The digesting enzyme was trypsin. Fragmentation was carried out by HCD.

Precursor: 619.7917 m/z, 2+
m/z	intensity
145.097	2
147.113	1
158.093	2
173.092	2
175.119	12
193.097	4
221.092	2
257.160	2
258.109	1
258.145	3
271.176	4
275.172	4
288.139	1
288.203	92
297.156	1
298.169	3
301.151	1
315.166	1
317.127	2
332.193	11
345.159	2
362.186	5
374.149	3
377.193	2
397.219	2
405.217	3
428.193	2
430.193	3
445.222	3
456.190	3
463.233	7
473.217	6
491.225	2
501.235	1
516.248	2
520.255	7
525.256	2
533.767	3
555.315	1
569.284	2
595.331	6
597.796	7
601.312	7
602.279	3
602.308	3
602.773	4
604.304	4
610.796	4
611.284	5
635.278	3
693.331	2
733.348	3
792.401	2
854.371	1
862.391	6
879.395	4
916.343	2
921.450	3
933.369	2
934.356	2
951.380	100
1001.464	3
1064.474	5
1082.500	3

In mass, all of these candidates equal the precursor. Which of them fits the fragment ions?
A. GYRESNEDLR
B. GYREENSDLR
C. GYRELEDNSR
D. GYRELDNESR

B
b and y ions matched in the spectrum: 8 for A, 10 for B, 7 for C and 6 for D.

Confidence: very high
Annotation: 951.38 = b8+, 288.20 = y2+, 175.12 = y1+, 862.39 = y7+, 1064.47 = b9+, 611.28 = prec-NH3++, 193.10 = a2+, 604.30 = y5+, 271.18 = y2-NH3+, 1001.46 = y8-NH3+, 635.28 = b5+, 733.35 = y6+, 430.19 = int(NSDL), 377.19 = b3+, 934.36 = b8-NH3+, 158.09 = y1-NH3+, 933.37 = b8-H2O+, 221.09 = b2+, 501.24 = y8-NH3++